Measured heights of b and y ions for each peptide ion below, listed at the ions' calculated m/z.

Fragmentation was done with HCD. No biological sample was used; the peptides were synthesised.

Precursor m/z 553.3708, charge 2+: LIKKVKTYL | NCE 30
132.1019: 60 [y1]
227.1754: 280 [b2]
242.1863: 60 [b4 2+]
295.1652: 230 [y2]
355.2704: 20 [b3]
396.2129: 60 [y3]
406.2918: 30 [b7 2+]
440.2867: 999 [y7 2+]
483.3653: 60 [b4]
487.8235: 519 [b8 2+]
496.8288: 470 [y8 2+]
524.3079: 140 [y4]
582.4337: 110 [b5]
623.3763: 220 [y5]
710.5287: 80 [b6]
751.4713: 500 [y6]
811.5764: 80 [b7]
879.5662: 709 [y7]
974.6397: 50 [b8]
992.6503: 60 [y8]

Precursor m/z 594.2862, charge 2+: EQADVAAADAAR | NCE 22
175.1190: 30 [y1]
246.1561: 20 [y2]
258.1085: 210 [b2]
317.1932: 60 [y3]
329.1456: 80 [b3]
372.7036: 30 [y8 2+]
432.2201: 140 [y4]
444.1725: 40 [b4]
465.7356: 20 [y10 2+]
503.2572: 280 [y5]
529.7649: 20 [y11 2+]
543.2409: 120 [b5]
574.2944: 490 [y6]
614.2780: 50 [b6]
645.3315: 999 [y7]
685.3151: 20 [b7]
744.3999: 190 [y8]
859.4268: 200 [y9]
930.4639: 390 [y10]

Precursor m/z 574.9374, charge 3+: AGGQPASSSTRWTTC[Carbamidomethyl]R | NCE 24
129.0659: 30 [b2]
186.0873: 100 [b3]
314.1459: 170 [b4]
534.2562: 10 [y8 2+]
569.2678: 140 [b7]
577.7722: 20 [y9 2+]
621.2882: 40 [y10 2+]
656.8068: 40 [y11 2+]
705.3331: 999 [y12 2+]
769.3624: 10 [y13 2+]
797.8732: 40 [y14 2+]
826.3839: 30 [y15 2+]

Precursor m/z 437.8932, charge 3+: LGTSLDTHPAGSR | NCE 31
171.1128: 120 [b2]
175.1190: 40 [y1]
244.1348: 150 [y5 2+]
272.1605: 20 [b3]
312.6642: 80 [y6 2+]
319.1725: 50 [y3]
363.1881: 140 [y7 2+]
390.2096: 90 [y4]
420.7016: 140 [y8 2+]
477.2436: 170 [y9 2+]
487.2623: 999 [y5]
520.7596: 250 [y10 2+]
569.2804: 20 [b12 2+]
571.2834: 110 [y11 2+]
599.7942: 230 [y12 2+]
624.3212: 160 [y6]
725.3689: 130 [y7]
840.3959: 190 [y8]
953.4799: 40 [y9]
1040.5120: 20 [y10]

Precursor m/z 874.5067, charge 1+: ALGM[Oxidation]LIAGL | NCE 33
132.1019: 10 [y1]
185.1284: 90 [b2]
189.1234: 30 [y2]
242.1499: 330 [b3]
260.1605: 50 [y3]
373.2445: 30 [y4]
389.1853: 999 [b4]
486.3286: 20 [y5]
502.2694: 769 [b5]
615.3535: 130 [b6]
686.3906: 30 [b7]
743.4120: 10 [b8]

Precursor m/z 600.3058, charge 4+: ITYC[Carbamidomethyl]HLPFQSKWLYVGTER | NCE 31
175.1190: 379 [y1]
215.1390: 442 [b2]
304.1616: 42 [y2]
405.2092: 105 [y3]
462.2307: 999 [y4]
561.2991: 704 [y5]
619.8300: 42 [y10 2+]
620.9967: 32 [y15 3+]
675.2919: 400 [b5]
683.8593: 42 [y11 2+]
724.3624: 799 [y6]
728.6947: 137 [y17 3+]
757.3936: 137 [y12 2+]
762.3773: 358 [y18 3+]
781.3846: 137 [b12 2+]
788.3760: 168 [b6]
805.9199: 641 [y13 2+]
837.4465: 536 [y7]
862.4620: 242 [y14 2+]
919.4584: 116 [b14 2+]
930.9914: 147 [y15 2+]
1023.5258: 505 [y8]

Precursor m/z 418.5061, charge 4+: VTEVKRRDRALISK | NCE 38
147.1128: 649 [y1]
201.1234: 200 [b2]
234.1448: 539 [y2]
330.1660: 20 [b3]
344.2292: 50 [y6 2+]
347.2289: 60 [y3]
372.2316: 20 [y9 3+]
380.8914: 30 [b9 3+]
401.7427: 30 [y7 2+]
404.5704: 70 [b10 3+]
414.9300: 20 [y10 3+]
435.2694: 30 [b7 2+]
442.2651: 330 [b11 3+]
447.9528: 180 [y11 3+]
460.3130: 20 [y4]
479.7932: 30 [y8 2+]
479.9598: 80 [b12 3+]
490.9669: 210 [y12 3+]
492.7829: 50 [b8 2+]
508.9705: 60 [b13 3+]
524.6495: 999 [y13 3+]
557.3293: 20 [b5]
557.8438: 30 [y9 2+]
570.8334: 10 [b9 2+]
606.3520: 30 [b10 2+]
621.8913: 20 [y10 2+]
662.8940: 210 [b11 2+]
671.4255: 50 [y11 2+]
687.4512: 60 [y6]
713.4304: 160 [b6]
802.4781: 20 [y7]

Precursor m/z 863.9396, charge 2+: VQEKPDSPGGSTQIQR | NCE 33
175.1190: 60 [y1]
228.1343: 400 [b2]
303.1775: 30 [y2]
357.1768: 290 [b3]
416.2616: 20 [y3]
472.2514: 10 [y9 2+]
485.2718: 40 [b4]
515.7675: 10 [y10 2+]
544.3202: 10 [y4]
582.3246: 10 [b5]
621.8073: 60 [y12 2+]
645.3679: 20 [y5]
685.8548: 180 [y13 2+]
697.3515: 70 [b6]
732.3999: 20 [y6]
750.3761: 70 [y14 2+]
784.3835: 50 [b7]
789.4213: 20 [y7]
814.4053: 30 [y15 2+]
846.4428: 60 [y8]
943.4955: 290 [y9]
1030.5276: 360 [y10]
1145.5546: 60 [y11]
1242.6073: 999 [y12]
1370.7023: 30 [y13]
1499.7449: 50 [y14]

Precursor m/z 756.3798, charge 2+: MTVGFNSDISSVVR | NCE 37
175.1190: 380 [y1]
233.0954: 390 [b2]
274.1874: 80 [y2]
373.2558: 50 [y3]
389.1853: 60 [b4]
460.2878: 100 [y4]
547.3198: 410 [y5]
660.4039: 759 [y6]
775.4308: 260 [y7]
862.4629: 480 [y8]
976.5058: 669 [y9]
1123.5742: 280 [y10]
1180.5957: 999 [y11]
1279.6641: 240 [y12]
1380.7118: 40 [y13]

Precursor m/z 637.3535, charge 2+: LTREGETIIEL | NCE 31
132.1019: 120 [y1]
215.1390: 150 [b2]
261.1445: 180 [y2]
374.2286: 80 [y3]
394.2009: 50 [b7 2+]
450.7429: 130 [b8 2+]
507.2849: 110 [b9 2+]
571.8062: 60 [b10 2+]
686.3468: 80 [b6]
787.3945: 340 [b7]
900.4785: 999 [b8]
1013.5626: 709 [b9]
1142.6052: 170 [b10]

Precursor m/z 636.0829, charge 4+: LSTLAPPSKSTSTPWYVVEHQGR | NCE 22
201.1234: 161 [b2]
302.1711: 30 [b3]
415.2551: 30 [b4]
424.2158: 30 [y10 3+]
486.2922: 71 [b5]
497.2579: 20 [y4]
626.3005: 20 [y5]
653.6622: 30 [y17 3+]
686.0131: 797 [y18 3+]
686.3439: 999 [y11 2+]
709.6921: 464 [y19 3+]
725.3689: 20 [y6]
729.8599: 30 [y12 2+]
747.3868: 212 [y20 3+]
780.3837: 10 [y13 2+]
781.0693: 585 [y21 3+]
810.0800: 262 [y22 3+]
823.8997: 20 [y14 2+]
824.4373: 111 [y7]
979.9896: 10 [y17 2+]
1028.5160: 10 [y18 2+]

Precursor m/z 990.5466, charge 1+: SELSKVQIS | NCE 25
217.0819: 20 [b2]
330.1660: 40 [b3]
417.1980: 130 [b4]
545.2930: 210 [b5]
574.3559: 70 [y5]
644.3614: 709 [b6]
661.3879: 110 [y6]
772.4199: 470 [b7]
774.4720: 60 [y7]
885.5040: 999 [b8]